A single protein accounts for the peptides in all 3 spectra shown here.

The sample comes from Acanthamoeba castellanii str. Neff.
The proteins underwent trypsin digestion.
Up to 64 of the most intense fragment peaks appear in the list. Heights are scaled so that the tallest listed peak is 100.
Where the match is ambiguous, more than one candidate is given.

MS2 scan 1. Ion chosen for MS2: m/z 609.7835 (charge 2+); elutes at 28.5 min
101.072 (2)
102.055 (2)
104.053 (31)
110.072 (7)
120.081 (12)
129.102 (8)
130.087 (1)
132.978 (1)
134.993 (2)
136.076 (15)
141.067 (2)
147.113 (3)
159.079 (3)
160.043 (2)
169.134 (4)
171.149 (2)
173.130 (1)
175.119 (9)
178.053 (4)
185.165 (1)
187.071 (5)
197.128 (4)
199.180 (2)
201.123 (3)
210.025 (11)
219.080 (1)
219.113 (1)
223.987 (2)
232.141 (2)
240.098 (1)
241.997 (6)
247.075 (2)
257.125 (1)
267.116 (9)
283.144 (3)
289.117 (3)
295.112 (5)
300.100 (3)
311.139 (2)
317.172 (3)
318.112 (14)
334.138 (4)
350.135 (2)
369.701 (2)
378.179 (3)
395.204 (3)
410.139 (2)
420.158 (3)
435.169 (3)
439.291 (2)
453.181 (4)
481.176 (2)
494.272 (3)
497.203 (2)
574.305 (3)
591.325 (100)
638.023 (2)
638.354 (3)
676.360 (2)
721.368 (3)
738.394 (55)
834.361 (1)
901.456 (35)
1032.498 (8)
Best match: ADMYFPVYGR (very strong)
Fragment matches: imm. M = 104.053 | imm. F = 120.081 | imm. Y = 136.076 | a2 = 159.079 | internal PV-CO = 169.134 | y1 = 175.119 | b2 = 187.071 | internal PV = 197.128 | internal DM-CO = 219.080 | y2 = 232.141 | internal DM = 247.075 | internal MY-CO = 267.116 | internal YF-CO = 283.144 | internal MY = 295.112 | b3-H2O = 300.100 | internal YF = 311.139 | b3 = 318.112 | y6^2 = 369.701 | y3-NH3 = 378.179 | y3 = 395.204 | internal DMY = 410.139 | a4 = 453.181 | b4 = 481.176 | y4 = 494.272 | y5 = 591.325 | y6-NH3 = 721.368 | y6 = 738.394 | y7 = 901.456 | y8 = 1032.498

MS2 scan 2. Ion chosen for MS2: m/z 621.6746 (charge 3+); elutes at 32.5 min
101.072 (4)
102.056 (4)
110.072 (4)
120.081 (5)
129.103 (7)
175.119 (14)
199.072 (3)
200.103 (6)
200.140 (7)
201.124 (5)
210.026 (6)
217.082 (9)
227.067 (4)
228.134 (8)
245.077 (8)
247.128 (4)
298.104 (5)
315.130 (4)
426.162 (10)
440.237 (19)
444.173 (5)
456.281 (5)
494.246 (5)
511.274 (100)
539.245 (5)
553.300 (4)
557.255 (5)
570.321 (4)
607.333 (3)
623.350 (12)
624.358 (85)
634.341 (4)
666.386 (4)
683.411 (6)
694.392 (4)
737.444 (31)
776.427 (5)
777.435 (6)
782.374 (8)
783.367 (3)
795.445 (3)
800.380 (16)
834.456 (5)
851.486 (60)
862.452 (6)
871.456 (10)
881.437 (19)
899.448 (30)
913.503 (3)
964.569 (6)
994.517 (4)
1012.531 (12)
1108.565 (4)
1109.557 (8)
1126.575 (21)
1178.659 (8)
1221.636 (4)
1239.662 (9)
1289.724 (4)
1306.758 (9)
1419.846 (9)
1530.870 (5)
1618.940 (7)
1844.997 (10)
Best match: EDAQLKDVINLLAQHR (very strong)
Fragment matches: imm. Q = 101.072 | a1 = 102.056 | imm. H = 110.072 | y1 = 175.119 | internal AQ = 200.103 | internal IN-CO = 200.140 | a2 = 217.082 | b2-H2O = 227.067 | internal IN = 228.134 | b2 = 245.077 | b3-H2O = 298.104 | internal DAQ = 315.130 | b4-H2O = 426.162 | y3 = 440.237 | b4 = 444.173 | internal LKDV = 456.281 | y4-NH3 = 494.246 | y4 = 511.274 | b5-H2O = 539.245 | b5 = 557.255 | y5-NH3 = 607.333 | y5 = 624.358 | y6 = 737.444 | b14^2 = 776.427 | b7-H2O = 782.374 | b7 = 800.380 | y7-NH3 = 834.456 | y7 = 851.486 | a8 = 871.456 | b8-H2O = 881.437 | b8 = 899.448 | y8 = 964.569 | b9-H2O = 994.517 | b9 = 1012.531 | b10-H2O = 1108.565 | b10-NH3 = 1109.557 | b10 = 1126.575 | y10 = 1178.659 | b11 = 1239.662 | y11-NH3 = 1289.724 | y11 = 1306.758 | y12 = 1419.846 | y13-NH3 = 1530.870 | y14 = 1618.940

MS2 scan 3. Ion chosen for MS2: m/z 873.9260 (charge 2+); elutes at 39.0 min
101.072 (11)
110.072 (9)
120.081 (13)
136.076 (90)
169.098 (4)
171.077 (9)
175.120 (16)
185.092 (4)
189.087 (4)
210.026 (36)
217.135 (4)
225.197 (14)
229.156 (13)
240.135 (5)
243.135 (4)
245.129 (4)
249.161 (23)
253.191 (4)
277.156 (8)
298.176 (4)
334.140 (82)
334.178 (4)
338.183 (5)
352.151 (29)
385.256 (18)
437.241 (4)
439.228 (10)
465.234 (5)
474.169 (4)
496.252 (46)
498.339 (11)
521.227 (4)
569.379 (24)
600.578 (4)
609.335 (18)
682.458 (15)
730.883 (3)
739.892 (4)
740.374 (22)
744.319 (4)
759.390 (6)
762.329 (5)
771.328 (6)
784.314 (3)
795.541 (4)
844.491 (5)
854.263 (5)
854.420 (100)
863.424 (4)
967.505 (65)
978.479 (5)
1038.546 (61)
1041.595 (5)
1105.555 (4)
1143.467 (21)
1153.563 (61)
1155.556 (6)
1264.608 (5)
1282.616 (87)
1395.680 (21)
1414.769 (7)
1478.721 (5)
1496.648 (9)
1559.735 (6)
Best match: STYIEDAINMLGTYR (very strong)
Fragment matches: imm. Y = 136.076 | b2-H2O = 171.077 | y1 = 175.120 | b2 = 189.087 | internal IE = 243.135 | internal YI-CO = 249.161 | internal YI = 277.156 | b3-H2O = 334.140 | y2 = 338.183 | b3 = 352.151 | a4 = 437.241 | y3 = 439.228 | b4 = 465.234 | y4 = 496.252 | internal YIED = 521.227 | y5 = 609.335 | y6 = 740.374 | b7-H2O = 762.329 | y7 = 854.420 | y8 = 967.505 | y9 = 1038.546 | y10 = 1153.563 | y11-H2O = 1264.608 | y11 = 1282.616 | y12 = 1395.680

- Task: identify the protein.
  CBS domain containing protein (ACA1_147740, L8GJM0).

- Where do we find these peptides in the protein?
  EDAQLKDVINLLAQHR (33-48), ADMYFPVYGR (121-130), STYIEDAINMLGTYR (280-294).

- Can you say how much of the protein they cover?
  12% of the protein: 41 of 353 residues.